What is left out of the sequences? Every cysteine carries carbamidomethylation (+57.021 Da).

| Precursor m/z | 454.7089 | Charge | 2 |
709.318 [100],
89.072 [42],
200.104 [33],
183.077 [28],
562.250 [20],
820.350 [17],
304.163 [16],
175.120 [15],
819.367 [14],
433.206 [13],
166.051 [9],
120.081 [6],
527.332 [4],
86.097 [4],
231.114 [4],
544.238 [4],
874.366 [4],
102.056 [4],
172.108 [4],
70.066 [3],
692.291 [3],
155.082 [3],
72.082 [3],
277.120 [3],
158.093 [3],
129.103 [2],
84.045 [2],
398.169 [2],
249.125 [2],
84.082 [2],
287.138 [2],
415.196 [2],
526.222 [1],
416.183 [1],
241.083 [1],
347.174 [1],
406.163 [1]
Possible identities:
1) AQFEEER (very strong)
Modifications: none
Matched intensity: 77%
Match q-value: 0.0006
Protein match: Elongation factor Ts (tsf, A0ABD0BS32)
Protein's organism: Enterobacter cloacae
Matched peaks: y1 at 175.120 | y2 at 304.163 | y3 at 433.206 | y4 at 562.250 | y5 at 709.318 | b2 at 200.104 | b3 at 347.174 | y1-NH3 at 158.093 | y2-NH3 at 287.138 | y3-H2O at 415.196 | y3-NH3 at 416.183 | y4-H2O at 544.238 | y5-NH3 at 692.291 | y6-H2O at 819.367 | y6-NH3 at 820.350 | b2-NH3 at 183.077 | a2 at 172.108 | internal FE-CO at 249.125 | internal FE at 277.120 | internal FEE at 406.163 | imm. E-H2O at 84.045 | imm. E at 102.056 | imm. F at 120.081

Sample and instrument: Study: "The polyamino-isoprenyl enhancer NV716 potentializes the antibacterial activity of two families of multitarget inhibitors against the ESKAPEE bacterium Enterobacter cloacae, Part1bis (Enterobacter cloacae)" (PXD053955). Sample source (organism): Enterobacter cloacae. Recorded for this sample: strain: ATCC 23355; material: cell lysate; extract: streptavidin enrichment of click-labelled proteins. The proteins underwent trypsin digestion. Measurements were performed with Q Exactive Plus as the instrument. Peaks come from MaxQuant's processed lists, in which most multiply charged fragments are given as 1+.